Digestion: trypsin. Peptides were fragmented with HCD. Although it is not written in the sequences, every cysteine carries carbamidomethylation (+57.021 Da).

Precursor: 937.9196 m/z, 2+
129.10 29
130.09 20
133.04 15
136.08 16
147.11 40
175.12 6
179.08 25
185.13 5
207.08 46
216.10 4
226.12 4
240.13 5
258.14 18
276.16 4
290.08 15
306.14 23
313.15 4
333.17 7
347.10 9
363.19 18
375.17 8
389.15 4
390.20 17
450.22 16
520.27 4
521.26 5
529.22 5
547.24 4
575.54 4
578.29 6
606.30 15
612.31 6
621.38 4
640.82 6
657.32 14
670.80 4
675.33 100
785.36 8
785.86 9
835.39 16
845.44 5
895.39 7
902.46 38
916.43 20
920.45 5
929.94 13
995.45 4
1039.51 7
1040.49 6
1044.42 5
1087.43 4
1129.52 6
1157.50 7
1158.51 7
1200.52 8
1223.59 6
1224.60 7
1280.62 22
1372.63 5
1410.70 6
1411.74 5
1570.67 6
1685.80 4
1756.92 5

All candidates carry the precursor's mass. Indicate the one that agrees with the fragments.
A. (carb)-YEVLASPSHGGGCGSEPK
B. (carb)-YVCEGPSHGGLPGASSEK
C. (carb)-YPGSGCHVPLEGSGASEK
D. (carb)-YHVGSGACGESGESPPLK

Answer: B

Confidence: 99%
Peak annotations: y1-H2O (129.10), y1-NH3 (130.09), immonium C(cam) (133.04), immonium Y (136.08), y1 (147.11), a1 (179.08), b1 (207.08), int(GAS) (216.10), int(PGA) (226.12), y2-H2O (258.14), y2 (276.16), int(CE) (290.08), b2 (306.14), int(PGAS) (313.15), int(CEG) (347.10), y3 (363.19), y4 (450.22), y11^2 (520.27), y5 (521.26), int(PGASSE) (529.22), y13^2 (612.31), y14^2 (640.82), y7-H2O (657.32), y7 (675.33), y16^2 (785.36), y16^2 isotope (785.86), y9 (845.44), y10 (902.46), y11 (1039.51), b10 (1087.43), b11 (1200.52), y13 (1223.59), y13 isotope (1224.60), y14 (1280.62)